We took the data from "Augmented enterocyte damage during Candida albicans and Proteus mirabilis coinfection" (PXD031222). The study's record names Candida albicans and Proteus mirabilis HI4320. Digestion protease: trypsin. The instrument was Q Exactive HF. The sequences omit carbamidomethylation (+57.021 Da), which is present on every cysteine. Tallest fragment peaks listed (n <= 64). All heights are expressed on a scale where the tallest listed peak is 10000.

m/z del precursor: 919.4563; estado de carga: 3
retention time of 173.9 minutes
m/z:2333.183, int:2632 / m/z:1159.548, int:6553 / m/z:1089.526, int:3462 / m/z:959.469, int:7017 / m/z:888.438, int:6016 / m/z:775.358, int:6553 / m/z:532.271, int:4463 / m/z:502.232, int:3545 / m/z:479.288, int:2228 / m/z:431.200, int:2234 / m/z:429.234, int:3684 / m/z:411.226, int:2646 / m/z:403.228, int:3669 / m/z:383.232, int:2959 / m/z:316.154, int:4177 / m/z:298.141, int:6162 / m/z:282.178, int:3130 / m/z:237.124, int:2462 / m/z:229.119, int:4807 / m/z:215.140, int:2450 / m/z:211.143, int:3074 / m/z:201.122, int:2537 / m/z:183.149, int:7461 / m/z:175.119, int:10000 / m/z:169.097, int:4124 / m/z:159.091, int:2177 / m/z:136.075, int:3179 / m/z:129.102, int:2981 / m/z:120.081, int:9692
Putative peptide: LDSLLEQPAFADSPIAEALNEELDR (strong, 90%)
Modifications: none
Chemical formula: C120H190N30O44
Theoretical neutral mass: 2755.3552 Da
Mass error: -3.0 ppm
Matched intensity: 79%
Protein match: Regulator of nucleoside diphosphate kinase (rnk, B4EX42)
Protein's organism: Proteus mirabilis
Matched peaks:
y(1)+: 175.119
F immonium: 120.081
int. PI-CO: 183.149
y(8)+: 959.469
y(6)+: 775.358
y(10)+: 1159.548
b(3)-H2O+: 298.141
y(7)+: 888.438
b(2)+: 229.119
y(4)+: 532.271
b(3)+: 316.154
int. PA: 169.097
b(4)+: 429.234
y(3)+: 403.228
int. PAFAD: 502.232
int. PIA: 282.178
int. PI: 211.143
b(4)-H2O+: 411.226
a(2)+: 201.122